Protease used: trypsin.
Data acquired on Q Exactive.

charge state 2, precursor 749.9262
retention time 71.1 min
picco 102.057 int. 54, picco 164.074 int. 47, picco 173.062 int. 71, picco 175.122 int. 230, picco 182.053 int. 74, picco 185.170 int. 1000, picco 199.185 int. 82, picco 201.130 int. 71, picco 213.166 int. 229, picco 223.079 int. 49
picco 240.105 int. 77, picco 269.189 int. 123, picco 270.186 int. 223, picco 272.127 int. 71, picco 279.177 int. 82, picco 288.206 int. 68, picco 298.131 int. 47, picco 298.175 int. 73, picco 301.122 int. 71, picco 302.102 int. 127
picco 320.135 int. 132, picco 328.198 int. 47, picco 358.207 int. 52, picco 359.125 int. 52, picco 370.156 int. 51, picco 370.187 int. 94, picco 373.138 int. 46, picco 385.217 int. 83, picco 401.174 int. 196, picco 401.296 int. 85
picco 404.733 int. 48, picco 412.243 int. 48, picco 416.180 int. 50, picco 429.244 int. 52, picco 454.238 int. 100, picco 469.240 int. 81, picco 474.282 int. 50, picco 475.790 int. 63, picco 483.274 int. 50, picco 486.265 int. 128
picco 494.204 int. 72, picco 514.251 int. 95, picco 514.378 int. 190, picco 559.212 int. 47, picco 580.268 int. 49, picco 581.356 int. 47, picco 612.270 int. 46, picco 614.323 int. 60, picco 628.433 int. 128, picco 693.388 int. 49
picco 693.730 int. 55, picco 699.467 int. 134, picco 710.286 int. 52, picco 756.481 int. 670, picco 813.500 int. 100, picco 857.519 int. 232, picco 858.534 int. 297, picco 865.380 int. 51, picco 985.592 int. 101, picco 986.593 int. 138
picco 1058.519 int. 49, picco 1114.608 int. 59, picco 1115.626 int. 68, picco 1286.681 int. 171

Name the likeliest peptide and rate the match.
* LVGDEQTGANIILR, 99%

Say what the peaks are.
185.17 -> a2+; 756.48 -> y7+; 857.52 -> y8+; 175.12 -> y1+; 213.17 -> b2+; 270.19 -> b3+; 401.17 -> int(VGDE); 514.38 -> y4+; 1286.68 -> y12+; 699.47 -> y6+; 486.27 -> a5+; 628.43 -> y5+; 302.10 -> int(GDE); 985.59 -> y9+; 514.25 -> b5+; 401.30 -> y3+; 385.22 -> b4+; 173.06 -> int(GD); 272.13 -> int(VGD); 288.21 -> y2+; 1115.63 -> y10+ iso1; 1114.61 -> y10+; 102.06 -> immonium E; 416.18 -> int(EQTG); 693.39 -> y13++; 373.14 -> int(DEQ)

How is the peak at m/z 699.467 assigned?
m/z 699.467 = y6+; the last 6 residues (ANIILR), charge 1+.

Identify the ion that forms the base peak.
The ion observed at m/z 185.170 is a2+. It represents the first 2 residues (LV), charge 1+, minus CO.